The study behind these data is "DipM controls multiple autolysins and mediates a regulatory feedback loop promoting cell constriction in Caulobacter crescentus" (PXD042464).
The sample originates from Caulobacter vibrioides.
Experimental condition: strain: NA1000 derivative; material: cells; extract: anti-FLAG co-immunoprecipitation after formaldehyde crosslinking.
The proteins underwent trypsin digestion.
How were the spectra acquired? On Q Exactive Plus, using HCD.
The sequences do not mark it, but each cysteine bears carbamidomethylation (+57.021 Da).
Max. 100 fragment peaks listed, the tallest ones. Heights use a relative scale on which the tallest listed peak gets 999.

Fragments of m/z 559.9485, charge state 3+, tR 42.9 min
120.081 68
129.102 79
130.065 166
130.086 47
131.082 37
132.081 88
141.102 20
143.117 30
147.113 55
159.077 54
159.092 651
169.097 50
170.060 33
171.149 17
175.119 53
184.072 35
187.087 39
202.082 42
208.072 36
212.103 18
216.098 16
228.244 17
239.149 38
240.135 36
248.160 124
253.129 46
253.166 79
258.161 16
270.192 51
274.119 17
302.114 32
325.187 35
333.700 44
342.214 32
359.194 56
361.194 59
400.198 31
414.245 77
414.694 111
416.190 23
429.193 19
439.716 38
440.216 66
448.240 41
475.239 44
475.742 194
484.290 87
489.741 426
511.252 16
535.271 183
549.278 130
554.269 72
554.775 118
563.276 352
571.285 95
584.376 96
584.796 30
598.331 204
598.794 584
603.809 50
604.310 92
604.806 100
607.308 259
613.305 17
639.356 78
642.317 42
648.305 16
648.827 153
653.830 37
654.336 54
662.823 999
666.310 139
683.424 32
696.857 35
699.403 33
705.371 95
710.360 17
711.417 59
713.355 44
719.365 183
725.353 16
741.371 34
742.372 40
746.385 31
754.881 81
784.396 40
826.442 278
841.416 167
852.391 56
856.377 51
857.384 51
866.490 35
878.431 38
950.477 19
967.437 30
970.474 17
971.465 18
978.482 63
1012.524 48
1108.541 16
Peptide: VRIDNLDWMSAETK, secure
Taxon: Caulobacter vibrioides
Order not fixed by the main ion series: V1-D4, A11-E12
Fragment assignments:
120.081 → b2-17^2
129.102 → y1-18
130.086 → y1-17
147.113 → y1
159.092 → imm. W
239.149 → b2-17
248.160 → y2
359.194 → y3-18
448.240 → y4
484.290 → b4
535.271 → y5
554.269 → precursor-17^3
563.276 → b9-18^2
598.331 → b5
642.317 → b11-18^2
648.305 → y6-18
666.310 → y6
683.424 → a6
711.417 → b6
826.442 → b7
852.391 → y7
1012.524 → b8